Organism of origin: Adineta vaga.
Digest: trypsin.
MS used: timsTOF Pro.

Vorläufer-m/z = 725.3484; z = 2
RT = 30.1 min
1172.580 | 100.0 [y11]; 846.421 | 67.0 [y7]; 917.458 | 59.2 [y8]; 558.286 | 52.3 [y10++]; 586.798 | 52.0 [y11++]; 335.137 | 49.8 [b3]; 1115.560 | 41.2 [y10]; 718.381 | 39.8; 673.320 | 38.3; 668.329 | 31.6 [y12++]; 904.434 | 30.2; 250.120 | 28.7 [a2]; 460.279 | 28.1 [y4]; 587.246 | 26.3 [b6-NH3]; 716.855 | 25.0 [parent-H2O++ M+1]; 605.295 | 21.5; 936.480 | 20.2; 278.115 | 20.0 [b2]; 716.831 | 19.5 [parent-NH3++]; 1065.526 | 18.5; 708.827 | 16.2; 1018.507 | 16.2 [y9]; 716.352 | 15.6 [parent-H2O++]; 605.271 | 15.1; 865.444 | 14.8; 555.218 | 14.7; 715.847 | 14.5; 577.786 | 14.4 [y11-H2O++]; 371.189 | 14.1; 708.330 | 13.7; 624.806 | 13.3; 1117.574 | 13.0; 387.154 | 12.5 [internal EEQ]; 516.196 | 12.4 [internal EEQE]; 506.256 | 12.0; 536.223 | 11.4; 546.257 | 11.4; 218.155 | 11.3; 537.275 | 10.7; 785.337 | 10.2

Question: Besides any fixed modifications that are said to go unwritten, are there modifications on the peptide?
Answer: Modifications to report: none.

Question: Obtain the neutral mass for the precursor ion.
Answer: Neutral mass: 1448.682 Da; formula: (m/z − 1.00728) × 2.

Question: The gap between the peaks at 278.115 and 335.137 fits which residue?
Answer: Gap: 57.022 | Match: glycine (G) | Residue mass: 57.021

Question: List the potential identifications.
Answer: NYGPTAEEQEIAK [99%]

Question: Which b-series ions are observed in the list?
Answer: b2 and b3.